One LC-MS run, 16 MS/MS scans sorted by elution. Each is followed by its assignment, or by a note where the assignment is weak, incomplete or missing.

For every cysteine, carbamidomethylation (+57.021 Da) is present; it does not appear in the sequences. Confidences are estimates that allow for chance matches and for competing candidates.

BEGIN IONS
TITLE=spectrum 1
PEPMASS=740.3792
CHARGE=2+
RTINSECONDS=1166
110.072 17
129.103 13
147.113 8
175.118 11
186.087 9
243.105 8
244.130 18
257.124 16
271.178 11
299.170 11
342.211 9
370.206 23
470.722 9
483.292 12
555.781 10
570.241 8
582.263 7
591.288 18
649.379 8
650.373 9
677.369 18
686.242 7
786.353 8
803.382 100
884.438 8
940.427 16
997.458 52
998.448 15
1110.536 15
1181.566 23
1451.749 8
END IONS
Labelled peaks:
mz,ion
175.118,y1 +R
803.382,y8
940.427,y9 +H
470.722,y9^2+
997.458,y10 +G
1110.536,y11 +I
555.781,y11^2+
1181.566,y12 +A
591.288,y12^2+
186.087,b3 +GGA
299.170,b4 +I
370.206,b5 +A
483.292,b6 +I
677.369,b8 +GH
786.353,y8-NH3
342.211,a5
649.379,a8
110.072,H immonium
Peptide candidates: {"GGAIAIGHPVGASGCR": "90%"}
Error: +1.8 ppm | Matched intensity: 73% | Bond coverage: 7 of 15 | From protein: Acetyl-CoA acetyltransferase (ANACAC_00256, B0M9N4) | Residues: 342-357 | Species: Anaerostipes caccae | Measured neutral mass: 1478.744 Da | Order taken from the database: G1-A3, P9-C15

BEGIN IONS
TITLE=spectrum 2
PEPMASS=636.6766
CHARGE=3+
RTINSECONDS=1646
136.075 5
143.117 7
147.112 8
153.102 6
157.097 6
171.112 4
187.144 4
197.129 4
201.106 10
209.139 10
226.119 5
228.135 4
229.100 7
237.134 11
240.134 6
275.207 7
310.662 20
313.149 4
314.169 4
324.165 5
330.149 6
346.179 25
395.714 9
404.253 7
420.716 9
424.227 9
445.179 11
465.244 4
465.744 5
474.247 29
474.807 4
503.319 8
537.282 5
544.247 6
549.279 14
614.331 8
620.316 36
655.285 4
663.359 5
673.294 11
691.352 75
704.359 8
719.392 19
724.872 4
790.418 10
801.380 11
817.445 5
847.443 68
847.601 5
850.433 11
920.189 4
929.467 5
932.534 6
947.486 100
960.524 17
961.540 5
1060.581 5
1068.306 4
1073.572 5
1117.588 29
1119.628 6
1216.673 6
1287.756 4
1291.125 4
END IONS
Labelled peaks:
mz,ion
147.112,y1 +K
275.207,y2 +K
404.253,y3 +E
503.319,y4 +V
719.392,y6 +TD
850.433,y7 +M
947.486,y8 +P
474.247,y8^2+
1060.581,y9 +L
1117.588,y10 +G
1216.673,y11 +V
237.134,b2 +HV
324.165,b3 +S
549.279,b6 +PAG
620.316,b7 +A
310.662,b7^2+
691.352,b8 +A
346.179,b8^2+
790.418,b9 +V
395.714,b9^2+
847.443,b10 +G
424.227,b10^2+
960.524,b11 +L
929.467,y8-H2O
465.244,y8-H2O^2+
209.139,a2
663.359,a8
932.534,a11
143.117,AV-CO internal
157.097,VG internal
171.112,AV internal
201.106,PM-CO internal
226.119,PAG internal
228.135,AVG internal
229.100,PM internal
313.149,SPAG internal
330.149,PMT internal
544.247,PMTDV internal
465.744,y8-H2O^2+ isotope
Peptide candidates: {"HVSPAGAAVGLPMTDVEKK as its M+1 isotope": "99%"}
Matched intensity: 81% | Bond coverage: 14 of 18 | From protein: AICARFT/IMPCHase bienzyme (ANACAC_02685, B0MGH2) | Residues: 67-85 | Species: Anaerostipes caccae | Measured neutral mass: 1907.008 Da (M+1 peak) | Order taken from the database: H1-V2, P4-G6, T14-D15

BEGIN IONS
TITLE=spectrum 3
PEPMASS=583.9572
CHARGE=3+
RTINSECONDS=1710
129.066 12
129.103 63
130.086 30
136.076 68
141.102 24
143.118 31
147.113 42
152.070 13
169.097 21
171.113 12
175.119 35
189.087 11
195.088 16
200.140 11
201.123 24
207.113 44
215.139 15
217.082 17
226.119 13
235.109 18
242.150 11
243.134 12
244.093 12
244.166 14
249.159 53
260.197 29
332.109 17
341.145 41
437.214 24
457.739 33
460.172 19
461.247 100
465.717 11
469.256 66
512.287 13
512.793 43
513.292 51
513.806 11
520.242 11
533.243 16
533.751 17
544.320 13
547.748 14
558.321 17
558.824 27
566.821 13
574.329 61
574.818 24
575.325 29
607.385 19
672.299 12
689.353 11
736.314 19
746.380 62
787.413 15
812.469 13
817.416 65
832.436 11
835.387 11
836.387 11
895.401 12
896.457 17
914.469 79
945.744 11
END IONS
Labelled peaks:
mz,ion
175.119,y1 +R
461.247,y5
574.329,y6 +I
689.353,y7 +D
746.380,y8 +G
817.416,y9 +A
914.469,y10 +P
457.739,y10^2+
520.242,b5
736.314,b7 +TD
835.387,b8 +V
896.457,y10-H2O
249.159,a2
226.119,PAG internal
242.150,IGA internal
244.093,GAD internal
332.109,DTD internal
341.145,PAGD internal
136.076,Y immonium
836.387,b8 isotope
Peptide candidates: {"YIGADTDVPAGDIGTGAR as its M+1 isotope": "99%"}
Matched intensity: 43% | Bond coverage: 9 of 17 | From protein: Glutamate dehydrogenase (ANACAC_03049, B0MHT7) | Residues: 176-193 | Species: Anaerostipes caccae | Measured neutral mass: 1748.850 Da (M+1 peak) | Order taken from the database: Y1-D5, T6-D7, G14-A17

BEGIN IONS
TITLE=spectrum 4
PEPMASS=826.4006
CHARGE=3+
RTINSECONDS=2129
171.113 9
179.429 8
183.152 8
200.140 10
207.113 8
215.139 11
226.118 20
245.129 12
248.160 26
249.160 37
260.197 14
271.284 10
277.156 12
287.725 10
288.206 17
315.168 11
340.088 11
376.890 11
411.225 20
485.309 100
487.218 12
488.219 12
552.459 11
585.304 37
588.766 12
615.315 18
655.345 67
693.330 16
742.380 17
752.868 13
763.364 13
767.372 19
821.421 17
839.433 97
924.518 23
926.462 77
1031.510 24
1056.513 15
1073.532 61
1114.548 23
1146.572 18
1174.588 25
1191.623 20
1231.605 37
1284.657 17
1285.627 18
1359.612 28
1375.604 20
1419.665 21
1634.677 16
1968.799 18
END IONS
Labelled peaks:
mz,ion
248.160,y2 +TK
411.225,y3 +Y
655.345,y5 +PF
742.380,y6 +S
839.433,y7 +P
926.462,y8 +S
1073.532,y9 +F
1174.588,y10 +T
1231.605,y11 +G
1419.665,y13 +GM
200.140,b2 +AK
315.168,b3 +D
487.218,b5 +GD
615.315,b6 +K
1114.548,b12
821.421,y7-H2O
1056.513,y9-NH3
693.330,b15-H2O^2+
171.113,GL internal
245.129,PF internal
Peptide candidates: {"AKDGDKGLNTGGMGTFSPSPFYTK as its M+1 isotope": "98%"}
Matched intensity: 50% | Bond coverage: 15 of 23 | From protein: Phosphoribosylamine--glycine ligase (purD, B0MGP7) | Residues: 216-239 | Species: Anaerostipes caccae | Measured neutral mass: 2476.180 Da (M+1 peak) | Order taken from the database: A1-K2, G4-D5, G7-G11, P20-F21, T23-K24

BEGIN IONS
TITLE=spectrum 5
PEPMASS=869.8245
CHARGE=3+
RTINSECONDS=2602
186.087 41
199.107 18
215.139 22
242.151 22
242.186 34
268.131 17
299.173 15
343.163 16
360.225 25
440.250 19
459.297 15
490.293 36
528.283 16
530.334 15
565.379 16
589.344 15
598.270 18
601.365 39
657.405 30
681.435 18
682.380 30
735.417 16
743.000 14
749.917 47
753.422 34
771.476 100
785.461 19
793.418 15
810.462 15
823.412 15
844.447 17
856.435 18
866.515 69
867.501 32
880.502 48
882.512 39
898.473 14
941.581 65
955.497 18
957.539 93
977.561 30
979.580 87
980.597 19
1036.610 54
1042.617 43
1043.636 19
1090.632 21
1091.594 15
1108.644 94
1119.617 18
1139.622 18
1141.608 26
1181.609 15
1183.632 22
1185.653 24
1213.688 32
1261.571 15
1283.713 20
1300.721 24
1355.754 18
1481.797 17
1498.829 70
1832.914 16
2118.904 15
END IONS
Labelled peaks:
mz,ion
360.225,y4
459.297,y5 +V
530.334,y6 +A
601.365,y7 +A
771.476,y9 +GL
941.581,y11 +GI
1042.617,y12 +T
1213.688,y14 +GN
1300.721,y15 +S
1498.829,y17 +PT
749.917,y17^2+
186.087,b2 +GQ
299.173,b3 +L
753.422,b8
866.515,b9 +I
979.580,b10 +I
490.293,b10^2+
1108.644,b11 +E
1139.622,y13-NH3
1283.713,y15-NH3
1481.797,y17-NH3
735.417,b8-H2O
1090.632,b11-H2O
1091.594,b11-NH3
199.107,PT internal
215.139,TI internal
242.151,QL internal
242.186,LK internal
343.163,PTSG internal
440.250,PGATI internal
Peptide candidates: {"GQLKPGATIIEPTSGNTGIGLAAVAAAK as its M+1 isotope": "99%"}
Matched intensity: 57% | Bond coverage: 15 of 27 | From protein: Cysteine synthase (cysK, E6MGQ2) | Residues: 62-89 | Species: Pseudoramibacter alactolyticus | Measured neutral mass: 2606.452 Da (M+1 peak) | Order taken from the database: G1-Q2, K4-T8, P12-T13, G15-N16, G18-I19, G20-L21, A25-K28

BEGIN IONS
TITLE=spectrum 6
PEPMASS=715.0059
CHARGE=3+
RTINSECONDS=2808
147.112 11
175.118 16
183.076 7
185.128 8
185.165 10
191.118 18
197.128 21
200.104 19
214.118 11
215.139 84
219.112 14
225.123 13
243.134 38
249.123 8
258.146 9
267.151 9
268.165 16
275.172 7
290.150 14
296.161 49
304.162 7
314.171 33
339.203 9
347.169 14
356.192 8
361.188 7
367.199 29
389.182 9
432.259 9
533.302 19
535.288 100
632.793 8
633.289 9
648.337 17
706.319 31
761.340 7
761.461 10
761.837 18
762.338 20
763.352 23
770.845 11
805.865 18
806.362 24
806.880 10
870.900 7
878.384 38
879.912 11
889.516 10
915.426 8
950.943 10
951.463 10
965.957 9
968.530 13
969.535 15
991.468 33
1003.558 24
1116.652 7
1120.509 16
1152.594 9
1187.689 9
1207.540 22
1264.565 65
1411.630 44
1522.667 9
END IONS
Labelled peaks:
mz,ion
175.118,y1 +R
304.162,y2 +E
432.259,y3 +K
533.302,y4 +T
267.151,y4^2+
648.337,y5 +D
763.352,y6 +D
878.384,y7 +D
991.468,y8 +L
1120.509,y9 +E
1207.540,y10 +S
1264.565,y11 +G
632.793,y11^2+
1411.630,y12 +F
706.319,y12^2+
805.865,y14^2+ +AQ
243.134,b2 +EL
314.171,b3 +A
1522.667,y13-NH3
761.340,y13-H2O^2+
761.837,y13-NH3^2+
225.123,b2-H2O
296.161,b3-H2O
367.199,b4-H2O
215.139,a2
185.128,LA internal
191.118,AF-CO internal
200.104,AQ internal
219.112,AF internal
258.146,KE internal
290.150,AAF internal
347.169,FAQ internal
361.188,AAFA internal
633.289,y11^2+ isotope
762.338,y13-NH3^2+ isotope
806.362,y14^2+ isotope
Peptide candidates: {"ELAAFAQFGSELDDDTKER as its M+1 isotope": "90%", "ELAAFAQ[Deamidated]FGSELDDDTKER": "10%"}
A deamidated peptide is hard to tell from a heavier isotope of the unmodified one.
Matched intensity: 68% | Bond coverage: 15 of 18 | From protein: ATP synthase subunit alpha (atpA, B0MFM7) | Residues: 391-409 | Species: Anaerostipes caccae | Measured neutral mass: 2141.996 Da (M+1 peak) | Order taken from the database: E1-L2, A4-F5, A6-Q7

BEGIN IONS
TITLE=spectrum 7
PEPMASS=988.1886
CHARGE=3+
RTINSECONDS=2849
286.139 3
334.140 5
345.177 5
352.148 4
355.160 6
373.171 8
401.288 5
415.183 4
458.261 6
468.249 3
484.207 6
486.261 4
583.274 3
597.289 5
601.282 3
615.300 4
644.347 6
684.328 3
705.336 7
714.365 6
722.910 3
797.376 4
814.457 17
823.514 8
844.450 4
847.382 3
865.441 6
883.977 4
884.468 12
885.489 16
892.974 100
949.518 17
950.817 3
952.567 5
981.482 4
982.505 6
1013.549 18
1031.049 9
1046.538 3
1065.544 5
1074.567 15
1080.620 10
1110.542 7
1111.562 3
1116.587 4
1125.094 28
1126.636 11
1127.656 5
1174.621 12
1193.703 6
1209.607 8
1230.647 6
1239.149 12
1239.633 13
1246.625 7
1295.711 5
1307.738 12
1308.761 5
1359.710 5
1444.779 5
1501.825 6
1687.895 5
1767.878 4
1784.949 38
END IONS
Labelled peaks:
mz,ion
401.288,y3 +LIR
823.514,y7
952.567,y8 +E
1080.620,y9 +Q
1193.703,y10 +L
1307.738,y11 +N
722.910,y12^2+ +H
1501.825,y13 +G
1687.895,y15 +GE
844.450,y15^2+
1784.949,y16 +P
892.974,y16^2+
949.518,y17^2+ +I
1031.049,y18^2+ +Y
1074.567,y19^2+ +S
1125.094,y20^2+ +T
1174.621,y21^2+ +V
1239.149,y22^2+ +E
373.171,b4
486.261,b5 +I
615.300,b6 +E
714.365,b7 +V
883.977,y16-H2O^2+
884.468,y16-NH3^2+
1116.587,y20-NH3^2+
1230.647,y22-NH3^2+
355.160,b4-H2O
468.249,b5-H2O
597.289,b6-H2O
345.177,a4
458.261,a5
982.505,precursor-NH3^3+
286.139,N[Deamidated]GI internal
415.183,N[Deamidated]GIE internal
Peptide candidates: {"LSN[Deamidated]GIEVTSYIPGEGHNLQEHSVVLIR": "90%"}
Error: +8.2 ppm | Matched intensity: 66% | Bond coverage: 17 of 26 | From protein: Small ribosomal subunit protein uS12 (rpsL, B0MHE7) | Residues: 70-96 | Species: Anaerostipes caccae | Measured neutral mass: 2961.544 Da | Order taken from the database: L1-G4, G13-E14, H21-V24, L25-R27

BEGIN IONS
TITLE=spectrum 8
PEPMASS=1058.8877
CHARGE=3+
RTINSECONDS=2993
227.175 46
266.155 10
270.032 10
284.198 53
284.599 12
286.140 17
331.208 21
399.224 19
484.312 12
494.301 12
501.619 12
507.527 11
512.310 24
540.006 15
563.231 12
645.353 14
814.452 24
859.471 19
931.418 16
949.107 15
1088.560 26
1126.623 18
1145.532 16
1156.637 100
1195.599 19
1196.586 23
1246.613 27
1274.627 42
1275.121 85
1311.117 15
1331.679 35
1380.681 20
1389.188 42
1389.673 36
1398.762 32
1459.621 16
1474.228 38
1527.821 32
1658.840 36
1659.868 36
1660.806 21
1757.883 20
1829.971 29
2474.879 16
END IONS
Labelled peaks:
mz,ion
331.208,y3 +GVR
859.471,y8
1156.637,y11 +PTV
1398.762,y14 +GGK
1527.821,y15 +E
1658.840,y16 +M
1195.599,y23^2+
1274.627,y25^2+ +GT
227.175,b2 +II
284.198,b3 +G
512.310,b5 +ID
494.301,b5-H2O
484.312,a5
286.140,GID internal
399.224,IGID internal
1275.121,y25^2+ isotope
Peptide candidates: {"IIGIDLGTTNSCVAVMEGGKPTVITNAEGVR as its M+2 isotope": "70%", "IIGIDLGTTN[Deamidated]SCVAVMEGGKPTVITNAEGVR as its M+1 isotope": "20%"}
A deamidated peptide is hard to tell from a heavier isotope of the unmodified one.
From protein: Chaperone protein DnaK (dnaK, B0ME07) | Residues: 4-34 | Species: Anaerostipes caccae | Measured neutral mass: 3173.641 Da (M+2 peak)

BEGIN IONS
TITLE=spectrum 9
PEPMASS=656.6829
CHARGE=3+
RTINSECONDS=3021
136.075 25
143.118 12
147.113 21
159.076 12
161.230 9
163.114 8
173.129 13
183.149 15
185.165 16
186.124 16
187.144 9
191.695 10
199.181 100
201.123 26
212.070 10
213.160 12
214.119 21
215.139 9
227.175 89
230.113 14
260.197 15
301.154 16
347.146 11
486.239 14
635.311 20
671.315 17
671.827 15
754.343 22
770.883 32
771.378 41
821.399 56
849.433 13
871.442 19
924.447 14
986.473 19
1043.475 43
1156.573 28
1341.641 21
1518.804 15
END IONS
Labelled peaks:
mz,ion
147.113,y1 +K
260.197,y2 +L
635.311,y5 +MDE
986.473,y8 +HDV
1043.475,y9 +G
1156.573,y10 +L
1341.641,y12 +GQ
671.315,y12^2+
770.883,y15^2+ +GAA
821.399,y16^2+ +T
227.175,b2 +IL
199.181,a2
159.076,TG internal
173.129,VT-CO internal
185.165,LV-CO internal
201.123,VT internal
213.160,LV internal
230.113,TGA internal
771.378,y15^2+ isotope
Peptide candidates: {"ILVTGAAGQLGHDVMDELK as its M+1 isotope": "99%"}
Matched intensity: 68% | Bond coverage: 10 of 18 | From protein: dTDP-4-dehydrorhamnose reductase (rfbD, B0MHD2) | Residues: 3-21 | Species: Anaerostipes caccae | Measured neutral mass: 1967.027 Da (M+1 peak) | Order taken from the database: G5-A7, G8-Q9, H12-V14, M15-E17

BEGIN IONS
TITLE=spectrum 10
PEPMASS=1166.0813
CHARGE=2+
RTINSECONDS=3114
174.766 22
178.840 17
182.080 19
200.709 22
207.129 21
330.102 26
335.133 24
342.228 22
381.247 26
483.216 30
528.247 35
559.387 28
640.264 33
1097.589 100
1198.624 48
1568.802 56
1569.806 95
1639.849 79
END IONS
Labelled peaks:
mz,ion
559.387,y5
1097.589,y9
1198.624,y10 +T
1568.802,y14
1639.849,y15 +A
528.247,b6
1569.806,y14 isotope
Peptide candidates: {"LDGGNAYAGAEITPYYDSLLVK as its M+1 isotope": "85%"}
Matched intensity: 63% | Bond coverage: 6 of 21 | From protein: Pyruvate carboxylase (pyc, B0MJ44) | Residues: 379-400 | Species: Anaerostipes caccae | Measured neutral mass: 2330.148 Da (M+1 peak) | Order taken from the database: L1-A6, G9-I12, P14-D17, S18-K22

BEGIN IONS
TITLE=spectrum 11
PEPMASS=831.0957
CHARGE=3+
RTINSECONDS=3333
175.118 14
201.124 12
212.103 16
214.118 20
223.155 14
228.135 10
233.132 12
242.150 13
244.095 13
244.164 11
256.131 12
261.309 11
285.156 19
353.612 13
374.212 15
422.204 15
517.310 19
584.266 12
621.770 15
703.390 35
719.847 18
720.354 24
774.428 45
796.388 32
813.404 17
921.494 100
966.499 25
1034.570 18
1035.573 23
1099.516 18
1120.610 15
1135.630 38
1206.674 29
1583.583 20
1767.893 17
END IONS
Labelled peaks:
mz,ion
175.118,y1 +R
517.310,y5
703.390,y6 +W
774.428,y7 +A
921.494,y8 +F
1034.570,y9 +I
1135.630,y10 +T
1206.674,y11 +A
584.266,b11-H2O^2+
719.847,b14-H2O^2+
223.155,a2
242.150,GAL internal
720.354,b14-H2O^2+ isotope
1035.573,y9 isotope
Peptide candidates: {"HLKGEETSTN[Deamidated]SVATIFAWTGALR as its M+1 isotope": "80%", "HLKGEETSTNSVATIFAWTGALR as its M+2 isotope": "5%"}
A deamidated peptide is hard to tell from a heavier isotope of the unmodified one.
From protein: Isocitrate dehydrogenase [NADP] (ANACAC_00151, B0M9I3) | Residues: 316-338 | Species: Anaerostipes caccae | Measured neutral mass: 2490.265 Da (M+1 peak)

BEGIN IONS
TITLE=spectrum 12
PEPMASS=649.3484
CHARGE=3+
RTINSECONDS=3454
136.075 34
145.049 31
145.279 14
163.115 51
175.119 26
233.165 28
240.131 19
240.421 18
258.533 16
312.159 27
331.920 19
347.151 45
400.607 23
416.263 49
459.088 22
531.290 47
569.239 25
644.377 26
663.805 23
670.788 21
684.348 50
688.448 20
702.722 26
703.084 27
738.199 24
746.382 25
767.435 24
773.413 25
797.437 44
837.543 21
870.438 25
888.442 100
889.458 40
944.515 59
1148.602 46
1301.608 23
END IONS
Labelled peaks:
mz,ion
175.119,y1 +R
416.263,y4 +AVA
531.290,y5 +D
644.377,y6 +I
773.413,y7 +E
888.442,y8 +D
1148.602,y10 +FI
684.348,b6
797.437,b7 +I
944.515,b8 +F
870.438,y8-H2O
Peptide candidates: {"KNAPCIIFIDEIDAVAR as its M+1 isotope": "99%"}
Matched intensity: 43% | Bond coverage: 9 of 16 | From protein: ATP-dependent zinc metalloprotease FtsH (ftsH, B0MEQ7) | Residues: 227-243 | Species: Anaerostipes caccae | Measured neutral mass: 1945.023 Da (M+1 peak) | Order taken from the database: K1-I6, A14-A16

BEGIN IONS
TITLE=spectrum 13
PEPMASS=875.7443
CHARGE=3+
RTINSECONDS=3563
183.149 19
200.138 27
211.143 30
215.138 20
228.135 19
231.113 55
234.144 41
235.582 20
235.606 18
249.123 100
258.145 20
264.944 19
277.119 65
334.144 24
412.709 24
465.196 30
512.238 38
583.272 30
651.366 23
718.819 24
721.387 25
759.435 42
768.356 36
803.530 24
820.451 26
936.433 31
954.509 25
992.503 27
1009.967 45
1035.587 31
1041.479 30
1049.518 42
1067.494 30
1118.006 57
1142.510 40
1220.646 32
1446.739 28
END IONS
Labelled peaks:
mz,ion
234.144,y2 +SK
512.238,y4 +YD
583.272,y5 +A
768.356,y7 +AN
1041.479,y9 +CI
1142.510,y10 +T
936.433,y16^2+
1009.967,y17^2+ +F
1067.494,y18^2+ +D
1118.006,y19^2+ +T
277.119,b2 +EF
249.123,a2
215.138,LT internal
465.196,TDFT internal
Peptide candidates: {"EFLTDFTEEELKTCIANAYDSK as its M+1 isotope": "99%"}
Matched intensity: 49% | Bond coverage: 11 of 21 | From protein: Threonine synthase (thrC, B0MBY8) | Residues: 62-83 | Species: Anaerostipes caccae | Measured neutral mass: 2624.211 Da (M+1 peak) | Order taken from the database: E1-F2, T7-K12, C14-I15, A16-N17, Y19-D20, S21-K22

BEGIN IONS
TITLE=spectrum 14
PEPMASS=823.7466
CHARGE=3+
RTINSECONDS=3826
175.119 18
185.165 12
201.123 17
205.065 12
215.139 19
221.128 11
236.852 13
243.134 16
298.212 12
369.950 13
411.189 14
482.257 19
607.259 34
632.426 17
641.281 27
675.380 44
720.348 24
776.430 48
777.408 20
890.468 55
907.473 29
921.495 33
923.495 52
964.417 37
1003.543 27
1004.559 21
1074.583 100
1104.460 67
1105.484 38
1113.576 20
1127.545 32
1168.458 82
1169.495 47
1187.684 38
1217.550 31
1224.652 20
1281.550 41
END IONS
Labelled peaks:
mz,ion
607.259,y5
720.348,y6 +L
964.417,y8 +DE
1168.458,y10 +GM[Oxidation]
1281.550,y11 +L
641.281,y11^2+
890.468,b7
1003.543,b8 +I
1074.583,b9 +A
1187.684,b10 +I
1217.550,y11-CH4SO
201.123,LS internal
205.065,GM[Oxidation] internal
215.139,EL-CO internal
243.134,EL internal
298.212,IIA internal
Peptide candidates: {"YKELQDIIAILGM[Oxidation]DELSDEEK as its M+1 isotope": "90%"}
Matched intensity: 49% | Bond coverage: 8 of 20 | From protein: ATP synthase subunit beta (atpD, B0MFM5) | Residues: 373-393 | Species: Anaerostipes caccae | Measured neutral mass: 2468.218 Da (M+1 peak) | Order taken from the database: Y1-I7, G12-M13, D14-E15, S17-K21

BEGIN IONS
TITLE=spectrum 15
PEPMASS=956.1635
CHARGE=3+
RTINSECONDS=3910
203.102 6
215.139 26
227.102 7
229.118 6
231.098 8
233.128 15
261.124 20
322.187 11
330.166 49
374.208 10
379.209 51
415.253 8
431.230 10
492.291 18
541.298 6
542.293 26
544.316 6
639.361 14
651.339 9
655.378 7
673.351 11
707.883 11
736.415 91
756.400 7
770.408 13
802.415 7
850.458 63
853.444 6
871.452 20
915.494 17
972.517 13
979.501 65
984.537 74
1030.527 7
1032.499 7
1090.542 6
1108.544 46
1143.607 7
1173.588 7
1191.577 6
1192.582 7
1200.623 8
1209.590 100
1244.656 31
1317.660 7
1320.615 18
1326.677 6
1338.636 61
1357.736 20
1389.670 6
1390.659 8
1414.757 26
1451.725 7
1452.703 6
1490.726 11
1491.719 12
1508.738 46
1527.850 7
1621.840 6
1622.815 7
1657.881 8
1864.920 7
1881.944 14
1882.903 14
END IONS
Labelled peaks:
mz,ion
322.187,y2 +FR
379.209,y3 +G
492.291,y4 +L
639.361,y5 +F
736.415,y6 +P
850.458,y7 +N
979.501,y8 +E
1108.544,y9 +E
1209.590,y10 +T
1338.636,y11 +E
1451.725,y12 +L
1508.738,y13 +G
1881.944,y16 +PYL
215.139,b2 +TL
330.166,b3 +D
871.452,b9
984.537,b10 +L
541.298,b11^2+ +P
1244.656,b12 +Y
1357.736,b13 +L
1414.757,b14 +G
707.883,b14^2+
1527.850,b15 +L
1090.542,y9-H2O
1191.577,y10-H2O
1320.615,y11-H2O
1490.726,y13-H2O
1491.719,y13-NH3
802.415,y14-H2O^2+
1864.920,y16-NH3
1317.660,y24-NH3^2+
853.444,b9-H2O
203.102,ET-CO internal
229.118,LD internal
231.098,ET internal
233.128,PY-CO internal
261.124,PY internal
374.208,LPY internal
431.230,PYLG internal
544.316,PYLGL internal
1192.582,y10-H2O isotope
Peptide candidates: {"TLDIGGDKALPYLGLETEENPFLGFR as its M+1 isotope": "99%"}
Matched intensity: 83% | Bond coverage: 18 of 25 | From protein: Phosphoenolpyruvate-protein phosphotransferase (ptsP, B0MJA7) | Residues: 331-356 | Species: Anaerostipes caccae | Measured neutral mass: 2865.469 Da (M+1 peak) | Order taken from the database: T1-L2, I4-A9, F25-R26

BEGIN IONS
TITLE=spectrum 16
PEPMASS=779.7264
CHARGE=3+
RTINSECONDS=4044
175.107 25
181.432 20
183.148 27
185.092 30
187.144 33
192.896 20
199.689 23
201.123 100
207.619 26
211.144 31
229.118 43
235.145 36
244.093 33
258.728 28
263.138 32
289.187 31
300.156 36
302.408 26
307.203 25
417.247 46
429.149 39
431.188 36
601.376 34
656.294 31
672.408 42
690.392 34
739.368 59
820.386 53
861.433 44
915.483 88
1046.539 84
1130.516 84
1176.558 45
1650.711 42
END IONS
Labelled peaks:
mz,ion
289.187,y3 +AAK
417.247,y4 +Q
601.376,y6 +AI
672.408,y7 +A
915.483,y9 +NE
1046.539,y10 +M
820.386,b9
1176.558,b12 +LEN
201.123,y2-NH3
185.092,b2-H2O
175.107,a2
229.118,DL internal
244.093,EN internal
300.156,ADL internal
Peptide candidates: {"TTAGFVGADLENLMNEAAIQAAK as its M+2 isotope": "90%"}
Matched intensity: 50% | Bond coverage: 8 of 22 | From protein: ATP-dependent zinc metalloprotease FtsH (ftsH, B0MEQ7) | Residues: 337-359 | Species: Anaerostipes caccae | Measured neutral mass: 2336.157 Da (M+2 peak) | Order taken from the database: T1-D9, L10-N12, N15-E16, A18-I19, A21-K23

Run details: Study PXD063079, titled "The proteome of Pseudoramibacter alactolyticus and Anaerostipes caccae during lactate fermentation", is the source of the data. Species in the dataset: Anaerostipes caccae and Pseudoramibacter alactolyticus. Experimental condition: material: cells; time: mid-exponential phase. For digestion, trypsin was used. Which instrument and fragmentation? Q Exactive and HCD.